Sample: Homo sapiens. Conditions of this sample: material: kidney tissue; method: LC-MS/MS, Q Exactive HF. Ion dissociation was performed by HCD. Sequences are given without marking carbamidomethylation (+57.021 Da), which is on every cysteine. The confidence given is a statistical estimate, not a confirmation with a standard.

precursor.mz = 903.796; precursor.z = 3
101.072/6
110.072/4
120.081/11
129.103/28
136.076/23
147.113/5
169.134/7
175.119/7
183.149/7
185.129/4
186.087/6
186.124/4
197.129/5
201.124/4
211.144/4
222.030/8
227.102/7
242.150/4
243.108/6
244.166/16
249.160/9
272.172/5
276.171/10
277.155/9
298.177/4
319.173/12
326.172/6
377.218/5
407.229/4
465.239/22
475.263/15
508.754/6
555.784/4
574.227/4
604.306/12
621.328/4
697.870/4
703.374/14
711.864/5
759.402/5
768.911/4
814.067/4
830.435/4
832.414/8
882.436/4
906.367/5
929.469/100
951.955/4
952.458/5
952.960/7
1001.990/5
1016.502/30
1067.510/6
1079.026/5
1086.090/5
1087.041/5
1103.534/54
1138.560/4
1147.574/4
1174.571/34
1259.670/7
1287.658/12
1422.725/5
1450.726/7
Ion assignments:
101.072 → imm(Q)
120.081 → imm(F)
136.076 → imm(Y)
169.134 → int PV-28
175.119 → y(1)
185.129 → int LA
197.129 → int PV
201.124 → int SI
227.102 → int PE
249.160 → int IY-28
276.171 → b(2)
277.155 → int IY
298.177 → int TPV
319.173 → y(3)
326.172 → int PVE
377.218 → b(3)
465.239 → y(9)(2+)
475.263 → y(5)
508.754 → y(10)(2+)
604.306 → y(6)
621.328 → b(12)-18(2+)
703.374 → y(7)
711.864 → b(13)(2+)
759.402 → b(7)
830.435 → b(8)
832.414 → y(8)
929.469 → y(9)
1016.502 → y(10)
1103.534 → y(11)
1174.571 → y(12)
1259.670 → b(12)
1287.658 → y(13)
1422.725 → b(13)
1450.726 → y(14)
Top candidate: FKTPVEGAQTSIYLASSPEVEGVSGR - 0.99
Formula: C119H189N31O41
Calculated monoisotopic mass: 2708.3657 Da
Bonds covered: 16 of 25
Protein's organism: Homo sapiens